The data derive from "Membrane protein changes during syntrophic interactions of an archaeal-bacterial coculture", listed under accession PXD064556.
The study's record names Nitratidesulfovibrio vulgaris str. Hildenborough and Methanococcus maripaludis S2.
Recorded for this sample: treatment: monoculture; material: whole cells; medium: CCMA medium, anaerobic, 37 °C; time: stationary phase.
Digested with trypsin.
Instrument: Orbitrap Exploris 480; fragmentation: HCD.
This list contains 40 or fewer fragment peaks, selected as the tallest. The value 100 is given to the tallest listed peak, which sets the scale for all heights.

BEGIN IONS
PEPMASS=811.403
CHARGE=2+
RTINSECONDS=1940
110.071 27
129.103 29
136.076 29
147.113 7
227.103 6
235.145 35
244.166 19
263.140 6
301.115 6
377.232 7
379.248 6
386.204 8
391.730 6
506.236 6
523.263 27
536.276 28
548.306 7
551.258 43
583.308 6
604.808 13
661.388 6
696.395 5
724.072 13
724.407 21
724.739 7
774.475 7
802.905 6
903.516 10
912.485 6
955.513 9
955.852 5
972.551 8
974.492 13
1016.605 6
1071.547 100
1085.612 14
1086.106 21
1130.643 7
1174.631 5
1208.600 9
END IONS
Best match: GGEGIHPPNLMVGGMR 0.90
Chemical formula: C68H112N22O20S2 | Calculated mass: 1620.7865 Da | Specificity: one end was not made by the enzyme | Residues the ladder does not order: G1-G4, P8-R16
Peak labels:
m/z 1071.547: y10
m/z 551.258: b6
m/z 536.276: y10++
m/z 523.263: a6
m/z 110.071: immonium H
m/z 604.808: y11++
m/z 974.492: y9
m/z 1208.600: y11
m/z 301.115: b4